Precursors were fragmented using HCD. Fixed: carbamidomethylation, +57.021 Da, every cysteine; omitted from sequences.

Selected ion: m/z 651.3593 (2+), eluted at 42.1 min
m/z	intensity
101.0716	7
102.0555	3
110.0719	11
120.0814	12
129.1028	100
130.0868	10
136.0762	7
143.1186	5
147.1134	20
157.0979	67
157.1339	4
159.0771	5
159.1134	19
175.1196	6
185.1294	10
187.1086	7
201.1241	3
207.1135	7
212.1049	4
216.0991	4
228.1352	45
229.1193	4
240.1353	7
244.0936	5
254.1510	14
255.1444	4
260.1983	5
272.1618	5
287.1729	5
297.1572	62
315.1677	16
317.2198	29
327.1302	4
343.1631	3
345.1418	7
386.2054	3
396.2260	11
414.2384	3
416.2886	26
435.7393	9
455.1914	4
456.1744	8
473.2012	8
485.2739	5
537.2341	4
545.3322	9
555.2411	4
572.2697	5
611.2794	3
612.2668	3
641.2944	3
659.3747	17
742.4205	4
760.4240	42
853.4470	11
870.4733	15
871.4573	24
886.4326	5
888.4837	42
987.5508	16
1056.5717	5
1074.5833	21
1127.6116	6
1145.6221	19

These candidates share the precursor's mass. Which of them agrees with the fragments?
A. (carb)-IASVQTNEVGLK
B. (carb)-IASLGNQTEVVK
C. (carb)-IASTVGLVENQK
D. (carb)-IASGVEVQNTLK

A, which is (carb)-IASVQTNEVGLK.

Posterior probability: 0.99
Fragment annotation:
| m/z | ion |
|---|---|
| 129.1028 | a1 |
| 157.0979 | b1 |
| 297.1572 | b3-H2O |
| 228.1352 | b2 |
| 760.4240 | y7 |
| 888.4837 | y8 |
| 317.2198 | y3 |
| 416.2886 | y4 |
| 871.4573 | y8-NH3 |
| 1074.5833 | y10 |
| 147.1134 | y1 |
| 1145.6221 | y11 |
| 159.1134 | internal-SV-CO |
| 659.3747 | y6 |
| 987.5508 | y9 |
| 315.1677 | b3 |
| 870.4733 | y8-H2O |
| 396.2260 | b4-H2O |
| 130.0868 | y1-NH3 |
| 435.7393 | y8-H2O++ |
| 545.3322 | y5 |
| 473.2012 | internal-QTNE |
| 345.1418 | internal-TNE |
| 101.0716 | Q immonium |
| 187.1086 | internal-SV |
| 1127.6116 | y11-H2O |
| 244.0936 | internal-NE |
| 287.1729 | a3 |
| 1056.5717 | y10-H2O |
| 260.1983 | y2 |
| 159.0771 | internal-AS |
| 485.2739 | y9-H2O++ |
| 886.4326 | b8 |
| 229.1193 | internal-EV |
| 327.1302 | internal-TNE-H2O |
| 216.0991 | internal-TN |
| 201.1241 | internal-EV-CO |
| 102.0555 | E immonium |
| 414.2384 | b4 |
| 343.1631 | internal-NEV |
| 386.2054 | internal-ASVQ |